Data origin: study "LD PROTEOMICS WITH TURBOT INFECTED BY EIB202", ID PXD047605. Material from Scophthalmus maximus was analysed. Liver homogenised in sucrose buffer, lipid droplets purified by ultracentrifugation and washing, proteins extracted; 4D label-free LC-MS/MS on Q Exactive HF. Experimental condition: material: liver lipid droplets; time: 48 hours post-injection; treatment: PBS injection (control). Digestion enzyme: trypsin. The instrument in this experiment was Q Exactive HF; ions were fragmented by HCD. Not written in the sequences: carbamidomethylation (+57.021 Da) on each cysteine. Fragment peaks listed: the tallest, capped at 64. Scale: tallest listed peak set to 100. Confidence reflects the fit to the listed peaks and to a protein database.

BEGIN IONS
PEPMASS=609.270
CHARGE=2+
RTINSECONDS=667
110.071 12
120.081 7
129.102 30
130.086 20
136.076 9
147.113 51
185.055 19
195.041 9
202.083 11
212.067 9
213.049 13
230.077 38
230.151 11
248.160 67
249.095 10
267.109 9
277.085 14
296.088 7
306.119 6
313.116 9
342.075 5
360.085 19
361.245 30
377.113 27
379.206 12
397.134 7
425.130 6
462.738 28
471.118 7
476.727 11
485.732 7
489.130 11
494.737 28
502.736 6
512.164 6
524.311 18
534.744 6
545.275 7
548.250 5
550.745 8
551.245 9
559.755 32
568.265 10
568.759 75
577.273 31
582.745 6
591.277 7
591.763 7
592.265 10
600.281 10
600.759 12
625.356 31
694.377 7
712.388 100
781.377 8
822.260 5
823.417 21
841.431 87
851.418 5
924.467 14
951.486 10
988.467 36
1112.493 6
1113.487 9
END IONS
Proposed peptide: DNM[Oxidation]ESTYLTK
Confidence: firm, 99%
Formula: C50H80N12O21S
Intensity explained: 68%
Cleavages seen: 8 of 9
From protein: Lamin B1 (lmnb1, A0A8D3A4T1)
Position in protein: 284-293
Species: Scophthalmus maximus
Order not shown by the fragments: D1-N2
Ions assigned: y1-H2O (129.102) | y1-NH3 (130.086) | imm(Y) (136.076) | y1 (147.113) | a2 (202.083) | b2-H2O (212.067) | b2-NH3 (213.049) | b2 (230.077) | y2-H2O (230.151) | y2 (248.160) | M[Oxidation]E internal (277.085) | b3-CH4SO (313.116) | b3-NH3 (360.085) | y3 (361.245) | b3 (377.113) | y8-CH4SO++ (462.738) | y8-H2O++ (485.732) | b4-NH3 (489.130) | y8++ (494.737) | y4 (524.311) | precursor-CH4SO++ (577.273) | precursor-NH3++ (600.759) | y5 (625.356) | y6-H2O (694.377) | y6 (712.388) | y7-H2O (823.417) | y7 (841.431) | y8-CH4SO (924.467) | y8 (988.467)